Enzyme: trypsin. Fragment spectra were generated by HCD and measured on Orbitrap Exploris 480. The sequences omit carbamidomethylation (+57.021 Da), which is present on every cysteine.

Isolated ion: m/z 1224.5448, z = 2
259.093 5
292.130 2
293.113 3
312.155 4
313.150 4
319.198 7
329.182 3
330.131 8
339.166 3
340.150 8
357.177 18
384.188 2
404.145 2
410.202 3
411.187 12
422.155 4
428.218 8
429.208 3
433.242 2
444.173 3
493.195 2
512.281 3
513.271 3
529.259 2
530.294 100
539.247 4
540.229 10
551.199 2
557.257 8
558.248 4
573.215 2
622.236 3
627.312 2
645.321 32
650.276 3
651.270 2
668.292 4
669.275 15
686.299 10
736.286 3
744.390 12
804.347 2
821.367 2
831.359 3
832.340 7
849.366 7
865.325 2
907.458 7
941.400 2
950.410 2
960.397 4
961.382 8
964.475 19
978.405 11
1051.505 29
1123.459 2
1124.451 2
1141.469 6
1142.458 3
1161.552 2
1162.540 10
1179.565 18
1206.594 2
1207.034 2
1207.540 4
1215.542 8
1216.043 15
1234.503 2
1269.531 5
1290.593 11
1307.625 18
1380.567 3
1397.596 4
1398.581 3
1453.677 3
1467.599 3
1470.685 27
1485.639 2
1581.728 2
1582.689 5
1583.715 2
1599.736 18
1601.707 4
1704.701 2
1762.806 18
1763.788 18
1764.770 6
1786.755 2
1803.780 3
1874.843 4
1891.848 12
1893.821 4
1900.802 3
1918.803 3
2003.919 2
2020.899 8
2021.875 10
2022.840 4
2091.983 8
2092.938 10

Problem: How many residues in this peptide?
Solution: 21 residues in total.

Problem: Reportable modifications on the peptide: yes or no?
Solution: No.

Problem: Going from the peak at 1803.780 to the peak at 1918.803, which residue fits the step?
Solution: The spacing comes out at 115.023. That corresponds to aspartate (D), residue mass 115.027.

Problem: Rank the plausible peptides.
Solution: QDIAEEYEYQQSGYVDPNTAK
Chance of being right: 99%

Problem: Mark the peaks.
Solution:
259.093 → int EE
292.130 → int YQ
293.113 → int EY
312.155 → int VDP
313.150 → int PNT
319.198 → y3
329.182 → a3
330.131 → int AEE
339.166 → b3-H2O
340.150 → b3-NH3
357.177 → b3
384.188 → int PNTA
404.145 → int EEY-H2O
410.202 → b4-H2O
411.187 → b4-NH3
422.155 → int EEY
428.218 → b4
433.242 → y4
493.195 → int AEEY
512.281 → y5-H2O
513.271 → y5-NH3
529.259 → a5
530.294 → y5
539.247 → b5-H2O
540.229 → b5-NH3
551.199 → int EEYE
557.257 → b5
627.312 → y6-H2O
645.321 → y6
668.292 → b6-H2O
669.275 → b6-NH3
686.299 → b6
744.390 → y7
821.367 → a7
831.359 → b7-H2O
832.340 → b7-NH3
849.366 → b7
907.458 → y8
950.410 → a8
960.397 → b8-H2O
961.382 → b8-NH3
964.475 → y9
978.405 → b8
1051.505 → y10
1123.459 → b9-H2O
1124.451 → b9-NH3
1141.469 → b9
1161.552 → y11-H2O
1162.540 → y11-NH3
1179.565 → y11
1215.542 → parent-H2O^2
1216.043 → parent-NH3^2
1269.531 → b10
1290.593 → y12-NH3
1307.625 → y12
1380.567 → b11-NH3
1397.596 → b11
1453.677 → y13-NH3
1467.599 → b12-NH3
1470.685 → y13
1581.728 → y14-H2O
1582.689 → y14-NH3
1599.736 → y14
1704.701 → b14
1762.806 → y15
1786.755 → b15-NH3
1803.780 → b15
1891.848 → y16
1900.802 → b16-H2O
1918.803 → b16
2020.899 → y17

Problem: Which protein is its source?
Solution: Penicillin-binding protein activator LpoB (MXAN_5684, Q1D0K1), residues 118 to 138.